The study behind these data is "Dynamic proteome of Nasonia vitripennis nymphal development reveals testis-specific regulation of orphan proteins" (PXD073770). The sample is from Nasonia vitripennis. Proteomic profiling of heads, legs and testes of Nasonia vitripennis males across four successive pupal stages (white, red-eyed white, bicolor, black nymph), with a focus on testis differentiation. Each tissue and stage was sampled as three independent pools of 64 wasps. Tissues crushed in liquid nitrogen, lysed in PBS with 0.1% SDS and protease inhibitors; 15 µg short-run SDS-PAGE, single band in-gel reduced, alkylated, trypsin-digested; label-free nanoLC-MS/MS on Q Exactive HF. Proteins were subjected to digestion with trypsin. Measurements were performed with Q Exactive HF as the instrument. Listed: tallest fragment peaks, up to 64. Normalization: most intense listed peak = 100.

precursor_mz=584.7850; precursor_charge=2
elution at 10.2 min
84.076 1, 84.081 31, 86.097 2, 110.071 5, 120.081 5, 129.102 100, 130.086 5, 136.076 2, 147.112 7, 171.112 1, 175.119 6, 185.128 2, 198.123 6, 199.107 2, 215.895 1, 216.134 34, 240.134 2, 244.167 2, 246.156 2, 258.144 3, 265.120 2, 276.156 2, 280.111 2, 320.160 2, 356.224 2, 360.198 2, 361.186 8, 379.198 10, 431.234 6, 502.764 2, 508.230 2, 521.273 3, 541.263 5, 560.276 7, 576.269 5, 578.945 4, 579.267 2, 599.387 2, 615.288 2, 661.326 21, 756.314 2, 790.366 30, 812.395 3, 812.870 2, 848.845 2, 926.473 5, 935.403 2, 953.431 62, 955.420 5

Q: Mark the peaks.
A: 175.119 -> y1 +R | 246.156 -> y2 +A | 360.198 -> y3 +N | 431.234 -> y4 +A | 560.276 -> y5 +E | 661.326 -> y6 +T | 790.366 -> y7 +E | 953.431 -> y8 +Y | 541.263 -> y9^2 +K | 216.134 -> b2 +SK | 379.198 -> b3 +Y | 198.123 -> b2-18 | 199.107 -> b2-17 | 361.186 -> b3-18 | 576.269 -> precursor-17^2 | 84.081 -> immonium K-17 | 136.076 -> immonium Y

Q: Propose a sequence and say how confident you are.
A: SKYETEANAR [0.99]

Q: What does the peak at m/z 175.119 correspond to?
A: m/z 175.119 represents y1, namely the last residue (R), charge 1+.

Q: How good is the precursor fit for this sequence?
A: theoretical_mz=584.7833; error=+2.9 ppm.

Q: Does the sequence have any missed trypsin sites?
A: Cleavage did not occur after K2; the total is 1.

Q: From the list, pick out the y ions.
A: y1, y2, y3, y4, y5, y6, y7, y8 and y9.